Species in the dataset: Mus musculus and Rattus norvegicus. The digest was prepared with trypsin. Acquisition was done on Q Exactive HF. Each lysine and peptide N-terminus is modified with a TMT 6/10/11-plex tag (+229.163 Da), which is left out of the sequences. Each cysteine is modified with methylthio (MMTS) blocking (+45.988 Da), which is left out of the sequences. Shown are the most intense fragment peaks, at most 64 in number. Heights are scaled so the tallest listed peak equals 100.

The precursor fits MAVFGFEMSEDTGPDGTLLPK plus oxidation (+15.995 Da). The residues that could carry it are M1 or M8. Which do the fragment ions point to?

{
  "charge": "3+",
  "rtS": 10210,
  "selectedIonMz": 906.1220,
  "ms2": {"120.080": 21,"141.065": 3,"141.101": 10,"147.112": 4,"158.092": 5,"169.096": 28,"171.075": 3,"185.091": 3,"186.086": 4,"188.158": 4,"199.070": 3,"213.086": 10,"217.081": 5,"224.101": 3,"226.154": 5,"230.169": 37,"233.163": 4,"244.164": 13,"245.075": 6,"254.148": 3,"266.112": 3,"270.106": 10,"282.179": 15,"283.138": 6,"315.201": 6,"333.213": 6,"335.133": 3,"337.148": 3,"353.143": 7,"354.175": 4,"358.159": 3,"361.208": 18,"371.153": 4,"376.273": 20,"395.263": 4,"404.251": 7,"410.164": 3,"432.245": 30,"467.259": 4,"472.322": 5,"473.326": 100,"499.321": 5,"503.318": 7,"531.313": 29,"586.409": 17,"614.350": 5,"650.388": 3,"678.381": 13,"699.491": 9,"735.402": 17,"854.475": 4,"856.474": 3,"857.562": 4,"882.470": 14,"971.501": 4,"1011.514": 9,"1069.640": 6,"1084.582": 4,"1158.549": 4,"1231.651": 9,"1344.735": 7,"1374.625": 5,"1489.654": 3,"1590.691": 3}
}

What is seen for b(1) at 361.208, b(2) at 432.245 and b(3) at 531.313 fits M8 and does not fit M1. Modification site M8, peptide MAVFGFEM(+15.99)SEDTGPDGTLLPK.

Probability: 99%
Identified fragments: imm F 120.080, internal PD-28 185.091, internal SE-18 199.070, internal PD 213.086, internal SE 217.081, whole tag 230.169, internal ED 245.075, internal GPD 270.106, a(1) 333.213, b(1) 361.208, internal DTGP 371.153, y(1) 376.273, a(2) 404.251, b(2) 432.245, y(2) 473.326, a(3) 503.318, b(3) 531.313, y(3) 586.409, a(4) 650.388, b(4) 678.381, y(4) 699.491, b(5) 735.402, a(6) 854.475, y(6) 857.562, b(6) 882.470, b(7) 1011.514, y(8) 1069.640, b(8) 1158.549, b(10) 1374.625, b(11) 1489.654, b(12) 1590.691